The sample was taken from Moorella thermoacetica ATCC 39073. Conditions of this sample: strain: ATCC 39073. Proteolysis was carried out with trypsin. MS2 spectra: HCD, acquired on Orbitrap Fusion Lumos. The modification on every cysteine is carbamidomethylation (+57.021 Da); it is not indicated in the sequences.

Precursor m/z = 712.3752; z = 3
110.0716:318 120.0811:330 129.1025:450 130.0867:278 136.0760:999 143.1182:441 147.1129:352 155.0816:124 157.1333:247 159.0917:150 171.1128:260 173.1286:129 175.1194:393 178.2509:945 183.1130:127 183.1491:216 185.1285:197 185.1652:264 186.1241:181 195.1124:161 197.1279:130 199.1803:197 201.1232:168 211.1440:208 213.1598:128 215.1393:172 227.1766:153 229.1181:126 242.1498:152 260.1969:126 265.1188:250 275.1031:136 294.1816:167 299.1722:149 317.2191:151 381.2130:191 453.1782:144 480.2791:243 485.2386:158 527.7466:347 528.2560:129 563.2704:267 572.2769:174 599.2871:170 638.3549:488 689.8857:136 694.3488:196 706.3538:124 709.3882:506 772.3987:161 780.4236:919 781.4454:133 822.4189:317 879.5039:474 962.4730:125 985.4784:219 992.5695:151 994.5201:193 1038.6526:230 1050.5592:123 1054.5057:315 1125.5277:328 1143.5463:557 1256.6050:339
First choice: AVAGHSLGEYSALVAAGSLSFK, probability 0.99
Calculated mass: 2134.1059 Da | Precursor error: -1.0 ppm | Intensity explained: 62% | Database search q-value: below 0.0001 | Neutral mass: 2134.104 Da | Stretches of unproven order: A1-V2, H5-E9, S11-A12, G17-L19
Matched peaks: immonium Y 136.0760; y8 780.4236; b12 1143.5463; y7 709.3882; y6 638.3549; y9 879.5039; y1-18 129.1025; a2 143.1182; y1 147.1129; b11-18^2 527.7466; immonium F 120.0811; b12-18 1125.5277; immonium H 110.0716; b9 822.4189; b11-18 1054.5057; y1-17 130.0867; b12-18^2 563.2704; internal LV-28 185.1652; b2 171.1128; internal AL-28 157.1333; b10 985.4784; internal AL 185.1285; y3 381.2130; b12^2 572.2769; internal SL 201.1232; y2 294.1816; b3 242.1498; y10 992.5695; b4 299.1722; internal SL-28 173.1286; internal LV 213.1598; internal SL-18 183.1130